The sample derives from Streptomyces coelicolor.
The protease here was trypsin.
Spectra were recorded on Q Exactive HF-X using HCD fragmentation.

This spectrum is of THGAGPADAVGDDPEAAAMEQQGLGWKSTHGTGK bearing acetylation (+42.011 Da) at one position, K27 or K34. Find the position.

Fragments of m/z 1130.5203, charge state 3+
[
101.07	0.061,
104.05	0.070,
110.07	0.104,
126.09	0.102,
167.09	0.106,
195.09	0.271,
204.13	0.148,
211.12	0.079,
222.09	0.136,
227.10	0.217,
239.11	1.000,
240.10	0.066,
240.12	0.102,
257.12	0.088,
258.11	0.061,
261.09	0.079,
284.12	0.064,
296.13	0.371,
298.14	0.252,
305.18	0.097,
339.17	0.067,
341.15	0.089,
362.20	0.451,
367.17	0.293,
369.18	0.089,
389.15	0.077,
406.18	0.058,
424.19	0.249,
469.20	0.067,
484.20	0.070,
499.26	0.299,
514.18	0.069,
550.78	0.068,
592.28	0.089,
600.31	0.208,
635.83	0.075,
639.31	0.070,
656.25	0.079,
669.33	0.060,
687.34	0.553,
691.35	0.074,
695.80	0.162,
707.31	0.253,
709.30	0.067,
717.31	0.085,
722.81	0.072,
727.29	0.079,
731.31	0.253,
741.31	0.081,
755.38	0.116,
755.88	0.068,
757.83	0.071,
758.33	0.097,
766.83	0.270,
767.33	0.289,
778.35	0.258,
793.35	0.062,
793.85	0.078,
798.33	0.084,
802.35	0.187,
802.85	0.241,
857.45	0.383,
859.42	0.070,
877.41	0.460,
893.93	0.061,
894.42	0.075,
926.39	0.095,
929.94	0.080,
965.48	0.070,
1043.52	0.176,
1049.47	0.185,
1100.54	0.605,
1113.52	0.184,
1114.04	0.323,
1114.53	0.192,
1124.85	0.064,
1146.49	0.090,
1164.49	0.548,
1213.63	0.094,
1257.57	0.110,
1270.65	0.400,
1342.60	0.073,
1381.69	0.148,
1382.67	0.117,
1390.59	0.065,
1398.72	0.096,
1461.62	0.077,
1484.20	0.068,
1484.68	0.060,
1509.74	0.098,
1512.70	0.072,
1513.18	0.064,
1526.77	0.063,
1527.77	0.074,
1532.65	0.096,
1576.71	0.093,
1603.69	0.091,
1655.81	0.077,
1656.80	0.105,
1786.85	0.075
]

THGAGPADAVGDDPEAAAMEQQGLGWK[Acetyl]STHGTGK, modified at K27. Compatible with y4 at 362.20, y5 at 499.26 and y7 at 687.34: K27. Not compatible: K34.

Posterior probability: 0.99
Peak identities: b2 at 239.11 | y10 at 1100.54 | y7 at 687.34 | b13 at 1164.49 | b10 at 877.41 | y4 at 362.20 | y12 at 1270.65 | y8 at 857.45 | b3 at 296.13 | y5 at 499.26 | b4 at 367.17 | b17++ iso1 at 767.33 | int. HG at 195.09 | b17++ at 766.83 | b9 at 778.35 | b8 at 707.31 | b16++ at 731.31 | int. PEA at 298.14 | b5 at 424.19 | b18++ iso1 at 802.85 | int. PE at 227.10 | y6 at 600.31 | b18++ at 802.35 | b12 at 1049.47 | y21++ at 1113.52 | y9 at 1043.52 | b15++ at 695.80 | y2 at 204.13 | y13-NH3 at 1381.69 | y14-NH3++ at 755.38 | int. HG-CO at 167.09 | imm H at 110.07 | imm K(ac)-NH3 at 126.09 | y14-NH3 at 1509.74 | b17-H2O++ iso1 at 758.33 | y3 at 305.18 | y13 at 1398.72 | b17 at 1532.65 | y11 at 1213.63 | b18 at 1603.69 | b13-H2O at 1146.49 | int. PEAA at 369.18 | b7 at 592.28 | int. GPAD at 341.15 | int. QQ at 257.12 | a2 at 211.12 | int. ME at 261.09 | b18-H2O++ iso1 at 793.85 | int. MEQ at 389.15 | y15 at 1655.81 | b16 at 1461.62 | y16++ iso1 at 894.42 | y12++ at 635.83 | y16 at 1786.85 | y14 iso1 at 1527.77 | y13-NH3++ at 691.35 | b17-H2O++ at 757.83 | imm M at 104.05 | y10++ at 550.78 | a4 at 339.17 | int. EQ-H2O at 240.10 | b15 at 1390.59 | p-NH3+++ at 1124.85 | int. PAD at 284.12 | y14 at 1526.77 | b18-H2O++ at 793.35 | int. EQ at 258.11 | imm Q at 101.07 | y16++ at 893.93 | y7-H2O at 669.33 | b5-H2O at 406.18